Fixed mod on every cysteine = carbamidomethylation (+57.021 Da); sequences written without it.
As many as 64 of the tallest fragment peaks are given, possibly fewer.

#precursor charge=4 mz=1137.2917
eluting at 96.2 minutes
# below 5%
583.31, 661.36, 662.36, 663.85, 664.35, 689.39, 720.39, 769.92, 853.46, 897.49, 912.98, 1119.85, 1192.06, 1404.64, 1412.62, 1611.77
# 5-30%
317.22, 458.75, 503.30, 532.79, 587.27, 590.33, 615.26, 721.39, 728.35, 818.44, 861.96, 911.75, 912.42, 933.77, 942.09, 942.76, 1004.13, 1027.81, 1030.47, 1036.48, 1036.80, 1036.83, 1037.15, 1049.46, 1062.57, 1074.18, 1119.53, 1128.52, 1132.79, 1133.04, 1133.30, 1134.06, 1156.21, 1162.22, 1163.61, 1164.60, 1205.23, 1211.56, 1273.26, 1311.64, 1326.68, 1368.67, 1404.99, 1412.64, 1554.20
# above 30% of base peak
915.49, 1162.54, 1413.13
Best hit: AEDEGIICVESIVSGHEPHIDYNCVPSVIYTFPEVSWIGK
Posterior probability: 90%
Modified residues: only the fixed ones; Bond coverage: 15 of 39; Neutral mass: 4545.138 Da; Residues the ladder does not order: A1-I6, C8-H19, I20-V25, P26-S27, I38-K40
Interpreted peaks:
317.22 → y3
503.30 → y4
587.27 → a6
590.33 → y5
615.26 → b6
661.36 → internal PSVIYT
663.85 → y11^2+
664.35 → y11^2+ isotope
689.39 → y6
720.39 → y12^2+
728.35 → b7
769.92 → y13^2+
818.44 → y7
853.46 → y15-NH3^2+
861.96 → y15^2+
897.49 → y8-H2O
915.49 → y8
942.09 → b25^3+
1030.47 → b19^2+
1036.48 → b28^3+
1062.57 → y9
1074.18 → b29^3+
1128.52 → b30^3+
1132.79 → precursor-H2O^4+
1133.04 → precursor-NH3^4+
1133.30 → precursor-NH3^4+ isotope
1162.22 → b31^3+
1163.61 → y10
1326.68 → y11
1412.64 → b25^2+
1413.13 → b25^2+ isotope
1554.20 → b28^2+

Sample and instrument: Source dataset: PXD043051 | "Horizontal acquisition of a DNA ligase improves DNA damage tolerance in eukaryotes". The sample comes from Adineta vaga. Conditions of this sample: material: whole animal soluble protein extract. The protease used was trypsin. Instrument | timsTOF Pro.